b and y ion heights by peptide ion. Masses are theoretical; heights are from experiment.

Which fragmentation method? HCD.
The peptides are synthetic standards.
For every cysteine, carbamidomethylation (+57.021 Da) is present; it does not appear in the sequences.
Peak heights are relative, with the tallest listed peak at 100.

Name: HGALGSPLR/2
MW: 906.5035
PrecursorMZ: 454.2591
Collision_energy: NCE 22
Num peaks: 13
175.119 12 y(1)
195.088 55 b(2)
266.125 29 b(3)
379.209 27 b(4)
385.256 5 y(3)
436.230 4 b(5)
472.288 6 y(4)
523.262 5 b(6)
529.309 37 y(5)
642.393 40 y(6)
713.430 52 y(7)
733.399 11 b(8)
770.452 100 y(8)

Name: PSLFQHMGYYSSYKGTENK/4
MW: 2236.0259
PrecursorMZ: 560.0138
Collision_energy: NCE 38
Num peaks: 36
131.081 6 y(2) 2+
147.113 54 y(1)
185.092 61 b(2)
261.156 74 y(2)
298.176 23 b(3)
338.685 9 y(6) 2+
355.685 28 b(6) 2+
390.198 11 y(3)
421.205 5 b(7) 2+
445.245 13 b(4)
449.716 18 b(8) 2+
463.733 7 y(8) 2+
491.246 9 y(4)
507.249 16 y(9) 2+
531.247 39 b(9) 2+
548.267 100 y(5)
555.584 6 y(14) 3+
573.303 26 b(5)
588.780 15 y(10) 2+
647.293 16 y(16) 3+
670.312 7 y(11) 2+
676.362 48 y(6)
698.823 20 y(12) 2+
710.362 21 b(6)
713.998 6 y(18) 3+
764.343 18 y(13) 2+
832.872 18 y(14) 2+
839.426 13 y(7)
841.403 6 b(7)
898.424 11 b(8)
926.458 20 y(8)
1013.490 31 y(9)
1061.487 12 b(9)
1176.553 15 y(10)
1224.551 5 b(10)
1396.638 6 y(12)

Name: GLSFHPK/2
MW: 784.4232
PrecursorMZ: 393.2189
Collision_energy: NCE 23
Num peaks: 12
147.113 1 y(1)
171.113 19 b(2)
244.166 16 y(2)
258.145 3 b(3)
308.166 10 y(5) 2+
364.708 5 y(6) 2+
381.224 6 y(3)
528.293 9 y(4)
542.272 5 b(5)
615.325 100 y(5)
639.325 1 b(6)
728.409 1 y(6)

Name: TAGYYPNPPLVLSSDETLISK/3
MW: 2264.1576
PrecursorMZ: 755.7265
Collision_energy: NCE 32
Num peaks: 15
147.113 44 y(1)
173.092 44 b(2)
230.114 59 b(3)
234.145 100 y(2)
347.229 65 y(3)
393.177 32 b(4)
460.313 8 y(4)
556.240 23 b(5)
749.922 78 y(14) 2+
767.336 24 b(7)
855.470 8 y(16) 2+
979.494 17 y(9)
1092.578 33 y(10)
1173.594 10 b(11)
1191.647 13 y(11)

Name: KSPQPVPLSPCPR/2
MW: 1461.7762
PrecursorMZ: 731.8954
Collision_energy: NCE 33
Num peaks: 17
175.119 11 y(1)
216.134 8 b(2)
272.172 2 y(2)
313.187 2 b(3)
413.716 17 y(7) 2+
441.246 3 b(4)
529.255 3 y(4)
616.287 3 y(5)
624.332 14 y(11) 2+
637.367 3 b(6)
667.848 4 y(12) 2+
826.424 68 y(7)
925.492 3 y(8)
1022.545 100 y(9)
1150.604 3 y(10)
1247.656 7 y(11)
1334.688 6 y(12)

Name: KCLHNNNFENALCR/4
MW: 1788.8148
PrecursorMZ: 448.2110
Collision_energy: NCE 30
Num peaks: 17
175.119 19 y(1)
224.620 3 y(3) 2+
335.150 71 y(2)
384.185 7 b(6) 2+
402.217 1 b(3)
441.206 46 b(7) 2+
448.234 100 y(3)
455.216 2 y(7) 2+
501.237 13 y(12) 3+
514.740 34 b(8) 2+
519.271 20 y(4)
539.276 3 b(4)
579.261 17 b(9) 2+
633.314 19 y(5)
636.283 19 b(10) 2+
671.802 4 b(11) 2+
881.405 3 b(7)

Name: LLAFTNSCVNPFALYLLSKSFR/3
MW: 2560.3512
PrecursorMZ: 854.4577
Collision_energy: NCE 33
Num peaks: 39
175.119 5 y(1)
227.175 100 b(2)
298.213 57 b(3)
322.187 4 y(2)
369.219 1 y(6) 2+
409.219 18 y(3)
425.761 2 y(7) 2+
445.281 4 b(4)
507.293 6 y(8) 2+
537.314 11 y(4)
546.329 3 b(5)
563.835 3 y(9) 2+
599.353 3 y(10) 2+
624.346 38 y(5)
672.887 3 y(11) 2+
721.414 30 y(12) 2+
737.430 33 y(6)
747.404 3 b(7)
778.435 22 y(13) 2+
827.969 8 y(14) 2+
850.515 30 y(7)
907.434 2 b(8)
907.985 13 y(15) 2+
951.501 16 y(16) 2+
1006.503 2 b(9)
1008.522 14 y(17) 2+
1013.578 40 y(8)
1059.046 17 y(18) 2+
1120.546 6 b(10)
1126.662 27 y(9)
1132.580 7 y(19) 2+
1168.099 6 y(20) 2+
1197.699 21 y(10)
1224.641 2 y(21) 2+
1344.767 8 y(11)
1441.820 54 y(12)
1555.863 26 y(13)
1654.932 5 y(14)
1901.994 2 y(16)

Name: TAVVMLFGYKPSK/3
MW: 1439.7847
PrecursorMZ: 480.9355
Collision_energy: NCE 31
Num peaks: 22
147.113 7 y(1)
173.092 96 b(2)
234.145 5 y(2)
272.160 20 b(3)
331.198 44 y(3)
340.192 3 y(6) 2+
371.229 5 b(4)
413.727 22 y(7) 2+
459.293 13 y(4)
470.269 24 y(8) 2+
502.269 4 b(5)
535.789 51 y(9) 2+
585.323 36 y(10) 2+
615.353 1 b(6)
622.356 8 y(5)
634.857 23 y(11) 2+
670.376 7 y(12) 2+
679.377 66 y(6)
826.446 100 y(7)
939.530 51 y(8)
1070.570 38 y(9)
1169.639 5 y(10)

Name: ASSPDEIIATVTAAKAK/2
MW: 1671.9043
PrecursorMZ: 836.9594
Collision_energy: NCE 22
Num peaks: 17
147.113 7 y(1)
218.150 8 y(2)
346.245 4 y(3)
587.231 8 b(6)
589.367 10 y(6)
688.435 7 y(7)
700.315 16 b(7)
714.409 100 y(14) 2+
757.925 45 y(15) 2+
789.483 15 y(8)
801.441 10 y(16) 2+
813.399 13 b(8)
860.520 36 y(9)
884.436 4 b(9)
973.604 45 y(10)
1215.731 6 y(12)
1427.810 5 y(14)

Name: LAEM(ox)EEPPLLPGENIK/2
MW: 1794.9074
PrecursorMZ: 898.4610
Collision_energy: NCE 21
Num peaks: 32
147.113 2 y(1)
185.128 1 b(2)
260.197 1 y(2)
314.171 2 b(3)
374.240 3 y(3)
461.206 6 b(4)
503.282 1 y(4)
539.319 3 y(10) 2+
560.304 2 y(5)
590.249 10 b(5)
603.840 1 y(11) 2+
657.357 87 y(6)
719.292 66 b(6)
741.879 5 y(13) 2+
770.441 16 y(7)
806.400 8 y(14) 2+
816.344 4 b(7)
841.919 2 y(15) 2+
883.525 1 y(8)
913.397 1 b(8)
980.578 7 y(9)
1026.481 12 b(9)
1077.630 100 y(10)
1139.565 46 b(10)
1206.673 9 y(11)
1236.618 1 b(11)
1335.715 5 y(12)
1422.682 1 b(13)
1482.751 1 y(13)
1536.725 1 b(14)
1611.793 1 y(14)
1649.809 1 b(15)

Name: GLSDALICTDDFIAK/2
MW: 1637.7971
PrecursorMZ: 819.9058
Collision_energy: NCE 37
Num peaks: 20
147.113 28 y(1)
171.113 75 b(2)
218.150 75 y(2)
258.145 27 b(3)
331.234 46 y(3)
373.172 30 b(4)
444.209 67 b(5)
478.302 60 y(4)
557.293 26 b(6)
593.329 37 y(5)
670.377 3 b(7)
708.356 21 y(6)
791.395 4 y(14) 2+
809.404 37 y(7)
969.435 100 y(8)
1082.519 61 y(9)
1195.603 23 y(10)
1266.640 8 y(11)
1381.667 4 y(12)
1468.699 2 y(13)

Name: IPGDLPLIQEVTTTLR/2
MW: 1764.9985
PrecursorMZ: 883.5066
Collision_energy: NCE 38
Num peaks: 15
175.119 17 y(1)
211.144 31 b(2)
268.166 10 b(3)
383.193 56 b(4)
496.277 9 b(5)
591.346 8 y(5)
593.329 6 b(6)
690.414 9 y(6)
819.457 19 y(7)
947.516 33 y(8)
1060.600 24 y(9)
1173.684 20 y(10)
1270.737 100 y(11)
1383.821 9 y(12)
1555.869 7 y(14)

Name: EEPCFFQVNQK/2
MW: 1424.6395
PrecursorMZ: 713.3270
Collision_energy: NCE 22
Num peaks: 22
147.113 1 y(1)
259.092 4 b(2)
275.171 1 y(2)
356.145 1 b(3)
389.214 4 y(3)
488.283 2 y(4)
516.176 1 b(4)
535.758 1 y(8) 2+
584.284 100 y(9) 2+
616.341 4 y(5)
648.806 1 y(10) 2+
663.244 1 b(5)
763.410 5 y(6)
810.313 1 b(6)
910.478 3 y(7)
938.371 1 b(7)
1037.440 1 b(8)
1070.509 1 y(8)
1151.483 1 b(9)
1167.562 6 y(9)
1279.541 1 b(10)
1296.604 1 y(10)

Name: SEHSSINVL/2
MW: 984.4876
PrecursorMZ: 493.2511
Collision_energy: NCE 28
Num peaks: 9
132.102 28 y(1)
231.170 17 y(2)
354.141 4 b(3)
378.170 13 b(7) 2+
427.704 10 b(8) 2+
528.205 6 b(5)
641.289 14 b(6)
755.332 100 b(7)
854.400 37 b(8)